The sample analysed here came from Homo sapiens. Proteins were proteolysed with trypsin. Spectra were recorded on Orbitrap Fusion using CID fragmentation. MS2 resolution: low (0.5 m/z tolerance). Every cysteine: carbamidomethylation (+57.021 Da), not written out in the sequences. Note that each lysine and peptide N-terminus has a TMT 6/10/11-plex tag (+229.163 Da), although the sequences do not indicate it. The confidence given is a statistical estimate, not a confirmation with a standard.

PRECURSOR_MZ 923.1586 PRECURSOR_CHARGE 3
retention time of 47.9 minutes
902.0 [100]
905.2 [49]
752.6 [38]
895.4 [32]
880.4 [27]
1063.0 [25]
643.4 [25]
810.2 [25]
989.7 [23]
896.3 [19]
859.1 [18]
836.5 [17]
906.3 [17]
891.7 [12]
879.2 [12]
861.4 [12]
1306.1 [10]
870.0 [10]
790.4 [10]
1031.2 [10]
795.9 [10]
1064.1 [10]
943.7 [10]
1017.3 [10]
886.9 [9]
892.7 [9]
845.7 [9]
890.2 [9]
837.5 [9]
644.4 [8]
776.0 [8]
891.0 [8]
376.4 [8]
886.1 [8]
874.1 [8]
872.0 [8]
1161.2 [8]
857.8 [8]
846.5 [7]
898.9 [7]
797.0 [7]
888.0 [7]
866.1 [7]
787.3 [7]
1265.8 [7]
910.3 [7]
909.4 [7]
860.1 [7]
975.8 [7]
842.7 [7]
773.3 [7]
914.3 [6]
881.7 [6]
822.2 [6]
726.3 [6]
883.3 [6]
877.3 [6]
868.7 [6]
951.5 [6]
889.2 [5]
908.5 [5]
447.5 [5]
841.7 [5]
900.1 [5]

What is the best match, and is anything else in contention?
VKTEQQESDSVQCM(+15.99)PVAK
ID confidence: confident

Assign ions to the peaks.
376.4 [y1]; 643.4 [y4]; 790.4 [y5]; 752.6 [b9^2+]; 795.9 [b10^2+]; 845.7 [b11^2+]; 909.4 [b12^2+]; 989.7 [b13^2+]; 1063.0 [b14^2+]; 1161.2 [b16^2+]; 836.5 [b11-18^2+]; 644.4 [y4 isotope]